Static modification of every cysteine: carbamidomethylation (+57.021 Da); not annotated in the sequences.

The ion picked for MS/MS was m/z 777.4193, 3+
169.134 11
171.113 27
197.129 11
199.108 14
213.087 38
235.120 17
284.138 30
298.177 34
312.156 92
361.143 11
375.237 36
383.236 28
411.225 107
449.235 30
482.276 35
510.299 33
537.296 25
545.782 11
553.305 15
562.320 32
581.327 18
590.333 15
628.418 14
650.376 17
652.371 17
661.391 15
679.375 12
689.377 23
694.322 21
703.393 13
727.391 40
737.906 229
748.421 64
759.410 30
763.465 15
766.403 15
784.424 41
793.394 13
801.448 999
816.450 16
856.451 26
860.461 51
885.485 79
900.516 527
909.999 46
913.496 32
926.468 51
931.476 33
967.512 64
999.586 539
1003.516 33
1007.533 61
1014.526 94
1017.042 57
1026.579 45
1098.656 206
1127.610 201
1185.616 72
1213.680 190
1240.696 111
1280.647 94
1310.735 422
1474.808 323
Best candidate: TPVVDSTGVPHILEHSVLSGSAK
Certainty: 0.99
Modified residues: none | Precursor error: +3.6 ppm | Precursor neutral mass: 2329.236 Da | Stretches of unproven order: T1-P2, S6-V9, S19-K23
Peak assignments: 449.24 is y5 | 562.32 is y6 +L | 661.39 is y7 +V | 748.42 is y8 +S | 885.49 is y9 +H | 1014.53 is y10 +E | 1127.61 is y11 +L | 1240.70 is y12 +I | 689.38 is y13++ +H | 1474.81 is y14 +P | 737.91 is y14++ | 910.00 is y18++ | 967.51 is y19++ +D | 1017.04 is y20++ +V | 199.11 is b2 +TP | 298.18 is b3 +V | 856.45 is b9 | 545.78 is b11++ +PH | 1185.62 is b12-H2O | 171.11 is a2 | 411.23 is internal-PVVD | 590.33 is internal-PHILE | 727.39 is internal-PHILEH

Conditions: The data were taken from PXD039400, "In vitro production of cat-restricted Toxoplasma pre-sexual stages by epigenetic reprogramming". Species in the dataset: Homo sapiens and Toxoplasma gondii RH. The digesting enzyme was trypsin. The instrument in this experiment was Q Exactive HF.